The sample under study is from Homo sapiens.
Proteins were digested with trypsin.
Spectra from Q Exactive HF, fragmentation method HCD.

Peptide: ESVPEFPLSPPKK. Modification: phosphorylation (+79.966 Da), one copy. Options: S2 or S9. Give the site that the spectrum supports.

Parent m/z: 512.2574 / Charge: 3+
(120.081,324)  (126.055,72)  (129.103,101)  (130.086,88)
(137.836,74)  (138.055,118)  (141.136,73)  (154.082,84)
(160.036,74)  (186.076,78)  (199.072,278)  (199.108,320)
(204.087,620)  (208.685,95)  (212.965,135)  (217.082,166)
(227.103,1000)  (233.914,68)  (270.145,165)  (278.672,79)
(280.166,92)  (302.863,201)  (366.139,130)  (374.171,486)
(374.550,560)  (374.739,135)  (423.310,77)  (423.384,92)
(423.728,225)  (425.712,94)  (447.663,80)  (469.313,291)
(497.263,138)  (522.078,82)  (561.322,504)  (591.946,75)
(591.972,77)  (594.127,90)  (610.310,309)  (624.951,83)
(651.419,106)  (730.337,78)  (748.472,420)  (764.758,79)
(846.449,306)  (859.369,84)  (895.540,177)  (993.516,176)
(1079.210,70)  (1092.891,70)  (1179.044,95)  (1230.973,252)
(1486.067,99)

The site is S9: ESVPEFPLS[+79.9663]PPKK. Ion evidence (y7^2+ at 423.728, y10^2+ at 610.310 and y7 at 846.449) fits S9, not S2.

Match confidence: near certain
Marked peaks:
* 120.08 = imm. F
* 129.10 = y1-H2O
* 130.09 = y1-NH3
* 199.07 = b2-H2O
* 217.08 = b2
* 374.17 = int(PEF)
* 374.74 = y7-H3PO4^2+
* 423.73 = y7^2+
* 469.31 = y4
* 497.26 = y8^2+
* 561.32 = y10-H3PO4^2+
* 610.31 = y10^2+
* 651.42 = y6-H3PO4
* 748.47 = y7-H3PO4
* 846.45 = y7
* 895.54 = y8-H3PO4
* 993.52 = y8